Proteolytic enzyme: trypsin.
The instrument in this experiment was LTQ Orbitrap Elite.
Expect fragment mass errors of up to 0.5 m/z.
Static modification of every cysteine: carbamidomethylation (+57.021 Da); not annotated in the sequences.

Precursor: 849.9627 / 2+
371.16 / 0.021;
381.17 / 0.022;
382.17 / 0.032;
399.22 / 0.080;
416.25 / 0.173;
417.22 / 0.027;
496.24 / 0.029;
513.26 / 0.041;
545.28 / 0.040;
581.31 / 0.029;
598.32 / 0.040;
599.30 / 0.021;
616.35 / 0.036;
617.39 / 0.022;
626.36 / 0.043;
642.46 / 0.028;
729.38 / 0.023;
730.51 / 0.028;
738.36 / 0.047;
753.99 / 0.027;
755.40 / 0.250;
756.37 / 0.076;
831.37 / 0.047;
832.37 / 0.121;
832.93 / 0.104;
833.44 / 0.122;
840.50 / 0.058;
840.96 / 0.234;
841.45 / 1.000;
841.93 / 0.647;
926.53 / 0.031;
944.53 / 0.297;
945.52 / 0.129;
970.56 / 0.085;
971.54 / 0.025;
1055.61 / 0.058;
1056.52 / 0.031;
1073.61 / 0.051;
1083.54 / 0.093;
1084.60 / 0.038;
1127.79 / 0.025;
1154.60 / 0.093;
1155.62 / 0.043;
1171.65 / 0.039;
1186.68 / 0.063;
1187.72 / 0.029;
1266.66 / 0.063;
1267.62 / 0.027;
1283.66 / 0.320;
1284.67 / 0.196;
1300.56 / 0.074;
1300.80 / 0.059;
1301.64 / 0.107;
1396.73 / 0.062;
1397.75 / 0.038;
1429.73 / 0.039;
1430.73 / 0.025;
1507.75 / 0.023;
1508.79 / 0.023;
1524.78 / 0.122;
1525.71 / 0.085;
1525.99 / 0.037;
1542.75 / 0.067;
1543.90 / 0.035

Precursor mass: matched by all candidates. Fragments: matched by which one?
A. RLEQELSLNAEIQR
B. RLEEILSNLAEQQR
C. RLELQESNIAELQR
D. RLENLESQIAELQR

RLENLESQIAELQR, listed as D.

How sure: confident, 99%
Peak assignments: a3 (371.16); b3-H2O (381.17); b3-NH3 (382.17); b3 (399.22); y3 (416.25); y3 13C (417.22); b4-NH3 (496.24); b4 (513.26); y4 (545.28); y5 (616.35); b5 (626.36); y6 (729.38); b6-NH3 (738.36); b6 (755.40); b6 13C (756.37); y7-NH3 (840.50); precursor-H2O 2+ (840.96); precursor-NH3 2+ (841.93); y8-H2O (926.53); y8 (944.53); y8 13C (945.52); b8 (970.56); b8 13C (971.54); y9 (1073.61); b9 (1083.54); b9 13C (1084.60); b10 (1154.60); b10 13C (1155.62); y10 (1186.68); y10 13C (1187.72); b11-NH3 (1266.66); b11-NH3 13C (1267.62); b11 (1283.66); b11 13C (1284.67); y11 (1300.80); b12 (1396.73); b12 13C (1397.75); y12 (1429.73); y12 13C (1430.73); b13-NH3 (1507.75); b13-NH3 13C (1508.79); b13 (1524.78); b13 13C (1525.71); y13 (1542.75); y13 13C (1543.90)